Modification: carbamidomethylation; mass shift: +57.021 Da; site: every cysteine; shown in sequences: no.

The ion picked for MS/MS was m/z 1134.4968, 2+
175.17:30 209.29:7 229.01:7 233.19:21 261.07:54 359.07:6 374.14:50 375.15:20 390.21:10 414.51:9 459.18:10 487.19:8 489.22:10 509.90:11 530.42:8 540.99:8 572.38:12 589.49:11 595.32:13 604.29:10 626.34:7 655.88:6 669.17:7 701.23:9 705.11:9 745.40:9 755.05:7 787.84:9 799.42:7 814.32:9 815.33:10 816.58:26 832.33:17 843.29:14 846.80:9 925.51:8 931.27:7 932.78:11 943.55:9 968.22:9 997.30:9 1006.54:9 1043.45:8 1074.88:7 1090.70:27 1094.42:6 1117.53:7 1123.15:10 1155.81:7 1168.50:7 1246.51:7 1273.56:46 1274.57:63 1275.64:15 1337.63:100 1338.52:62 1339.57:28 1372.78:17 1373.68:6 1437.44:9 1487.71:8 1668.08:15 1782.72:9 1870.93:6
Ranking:
#1 MEIIDDDVPSM(+15.99)YTFGFTDR: near certain, 99%
Mods: oxidation on M11; Calculated mass: 2266.9762 Da; Precursor error: +1.2 ppm; Cleavages seen: 9 of 18; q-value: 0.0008; Organism: Danio rerio; Neutral mass: 2266.979 Da; Residues the ladder does not order: M1-E2, P9-M11, T13-F14, G15-D18
Marked peaks: 175.17 (y1), 595.32 (y5), 843.29 (y7), 1006.54 (y8), 1337.63 (y11), 669.17 (y11++), 261.07 (b2), 374.14 (b3), 487.19 (b4), 832.33 (b7), 931.27 (b8), 814.32 (b7-H2O), 815.33 (b7-NH3), 233.19 (a2), 459.18 (a4), 1338.52 (y11 M+1)

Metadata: Species: Danio rerio. Embryos dissociated with collagenase I; exosomes isolated from supernatant by ultracentrifugation; GFP-trap enrichment; nanoLC C18 100 min gradient on Orbitrap Fusion, HCD with ion trap MS2. Sample details: material: extracellular vesicles. The protein sample was treated with trypsin for digestion. The spectra come from LTQ Orbitrap, and fragmentation was by HCD. Low-resolution MS/MS; allow 0.5 m/z on fragment masses.